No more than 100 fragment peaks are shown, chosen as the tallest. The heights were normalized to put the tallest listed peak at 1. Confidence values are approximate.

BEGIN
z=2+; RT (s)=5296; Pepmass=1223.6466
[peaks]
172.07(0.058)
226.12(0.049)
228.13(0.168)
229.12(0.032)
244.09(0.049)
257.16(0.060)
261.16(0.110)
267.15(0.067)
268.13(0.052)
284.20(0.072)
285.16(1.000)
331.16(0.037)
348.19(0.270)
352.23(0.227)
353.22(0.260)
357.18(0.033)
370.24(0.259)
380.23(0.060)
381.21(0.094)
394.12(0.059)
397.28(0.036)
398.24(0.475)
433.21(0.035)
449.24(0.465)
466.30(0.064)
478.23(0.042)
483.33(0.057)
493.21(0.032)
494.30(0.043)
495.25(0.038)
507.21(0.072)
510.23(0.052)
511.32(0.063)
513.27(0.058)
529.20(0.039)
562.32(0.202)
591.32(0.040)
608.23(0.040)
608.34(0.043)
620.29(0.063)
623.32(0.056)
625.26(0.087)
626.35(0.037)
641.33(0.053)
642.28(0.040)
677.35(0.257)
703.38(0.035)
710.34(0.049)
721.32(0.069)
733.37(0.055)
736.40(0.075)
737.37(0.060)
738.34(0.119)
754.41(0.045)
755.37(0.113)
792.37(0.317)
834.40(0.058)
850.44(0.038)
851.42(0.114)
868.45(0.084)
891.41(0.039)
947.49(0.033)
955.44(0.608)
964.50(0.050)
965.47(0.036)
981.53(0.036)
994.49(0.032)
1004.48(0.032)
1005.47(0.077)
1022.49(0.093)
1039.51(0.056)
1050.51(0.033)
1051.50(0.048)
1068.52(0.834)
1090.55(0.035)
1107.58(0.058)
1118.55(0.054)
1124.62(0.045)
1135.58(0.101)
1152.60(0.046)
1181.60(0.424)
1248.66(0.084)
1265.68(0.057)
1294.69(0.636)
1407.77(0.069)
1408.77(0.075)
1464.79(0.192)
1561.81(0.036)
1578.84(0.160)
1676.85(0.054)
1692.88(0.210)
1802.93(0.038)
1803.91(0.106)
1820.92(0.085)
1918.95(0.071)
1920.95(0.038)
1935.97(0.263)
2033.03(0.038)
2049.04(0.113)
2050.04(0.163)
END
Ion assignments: {"261.16": "y2 +NK", "348.19": "y3 +S", "449.24": "y4 +T", "562.32": "y5 +I", "677.35": "y6 +D", "792.37": "y7 +D", "955.44": "y8 +Y", "1068.52": "y9 +L", "1181.60": "y10 +I", "1294.69": "y11 +L", "1407.77": "y12 +I", "1464.79": "y13 +G", "1578.84": "y14 +N", "1692.88": "y15 +N", "1820.92": "y16 +Q", "1935.97": "y17 +D", "2049.04": "y18 +I", "228.13": "b2 +IN", "285.16": "b3 +G", "398.24": "b4 +I", "511.32": "b5 +I", "626.35": "b6 +D", "754.41": "b7 +Q", "868.45": "b8 +N", "1039.51": "b10 +NG", "1152.60": "b11 +I", "1265.68": "b12 +L", "331.16": "y3-NH3", "1050.51": "y9-H2O", "1051.50": "y9-NH3", "1561.81": "y14-NH3", "1802.93": "y16-H2O", "1803.91": "y16-NH3", "1918.95": "y17-NH3", "267.15": "b3-H2O", "268.13": "b3-NH3", "380.23": "b4-H2O", "381.21": "b4-NH3", "494.30": "b5-NH3", "608.34": "b6-H2O", "736.40": "b7-H2O", "850.44": "b8-H2O", "851.42": "b8-NH3", "965.47": "b9-NH3", "1022.49": "b10-NH3", "1135.58": "b11-NH3", "1248.66": "b12-NH3", "257.16": "a3", "370.24": "a4", "483.33": "a5", "172.07": "NG internal", "229.12": "ID internal", "244.09": "DQ internal", "284.20": "GII internal", "357.18": "IDQ internal", "394.12": "YDD internal", "397.28": "GILI internal", "507.21": "LYDD internal", "1408.77": "y12 iso1", "2050.04": "y18 iso1"}
Suggested sequence: INGIIDQNNGILILYDDITSNK
P(correct): 98%
Modified residues: none | Precursor mass error: +1.4 ppm | Matched intensity: 80% | Backbone bonds with an ion: 19 of 21 | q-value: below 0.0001 | Precursor neutral mass: 2445.279 Da

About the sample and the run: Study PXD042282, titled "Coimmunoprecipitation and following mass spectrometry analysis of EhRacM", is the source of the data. Source species: Entamoeba histolytica HM-1:IMSS. Recorded for this sample: strain: HM-1:IMSS; material: trophozoites; genotype: HA-EhRacM overexpression; treatment: DSP crosslinking; medium: BIS medium; extract: anti-HA co-immunoprecipitation eluate. Cleaved with trypsin. The measurements were made on Orbitrap Fusion Lumos.